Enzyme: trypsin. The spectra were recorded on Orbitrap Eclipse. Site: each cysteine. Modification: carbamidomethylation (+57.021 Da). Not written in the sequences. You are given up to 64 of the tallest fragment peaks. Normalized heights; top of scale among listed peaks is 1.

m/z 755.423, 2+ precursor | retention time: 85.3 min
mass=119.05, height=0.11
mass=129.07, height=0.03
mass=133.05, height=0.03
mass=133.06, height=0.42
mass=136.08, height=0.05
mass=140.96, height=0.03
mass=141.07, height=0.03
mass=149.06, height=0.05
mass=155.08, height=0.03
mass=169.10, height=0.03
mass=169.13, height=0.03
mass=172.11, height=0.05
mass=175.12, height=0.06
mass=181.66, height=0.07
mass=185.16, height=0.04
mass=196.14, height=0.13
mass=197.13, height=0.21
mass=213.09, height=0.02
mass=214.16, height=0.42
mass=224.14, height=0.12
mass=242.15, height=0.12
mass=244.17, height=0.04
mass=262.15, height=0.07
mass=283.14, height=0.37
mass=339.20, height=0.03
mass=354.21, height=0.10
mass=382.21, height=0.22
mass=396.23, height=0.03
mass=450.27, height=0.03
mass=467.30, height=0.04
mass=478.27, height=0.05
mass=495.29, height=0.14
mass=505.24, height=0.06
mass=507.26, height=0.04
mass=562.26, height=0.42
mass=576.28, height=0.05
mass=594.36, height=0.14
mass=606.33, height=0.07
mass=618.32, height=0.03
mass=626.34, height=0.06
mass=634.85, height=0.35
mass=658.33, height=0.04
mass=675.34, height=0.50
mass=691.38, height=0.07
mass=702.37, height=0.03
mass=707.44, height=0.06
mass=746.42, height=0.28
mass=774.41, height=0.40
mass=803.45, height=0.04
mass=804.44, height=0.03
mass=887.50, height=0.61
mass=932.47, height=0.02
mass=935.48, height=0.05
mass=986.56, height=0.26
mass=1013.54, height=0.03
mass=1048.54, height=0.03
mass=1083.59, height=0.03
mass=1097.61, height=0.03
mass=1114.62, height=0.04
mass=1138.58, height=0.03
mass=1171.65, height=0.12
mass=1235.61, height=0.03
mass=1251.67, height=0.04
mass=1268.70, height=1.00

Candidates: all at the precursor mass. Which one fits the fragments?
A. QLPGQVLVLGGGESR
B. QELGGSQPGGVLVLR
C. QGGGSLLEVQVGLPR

Result: A, QLPGQVLVLGGGESR. Matches (b and y ions) = 15 for A, 2 for B and 2 for C.

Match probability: 0.99
Fragment ions:
- int(PG), 155.08
- y1, 175.12
- a2, 214.16
- b2-H2O, 224.14
- b2, 242.15
- y2, 262.15
- int(PGQ), 283.14
- b3, 339.20
- int(PGQV), 382.21
- b4, 396.23
- int(PGQVL), 495.29
- y5, 505.24
- b5-NH3, 507.26
- y6, 562.26
- int(PGQVLV), 594.36
- b6-NH3, 606.33
- y13-NH3++, 626.34
- y13++, 634.85
- y7, 675.34
- prec-H2O++, 746.42
- y8, 774.41
- y9, 887.50
- y10, 986.56
- y11, 1114.62
- y12, 1171.65
- y13-NH3, 1251.67
- y13, 1268.70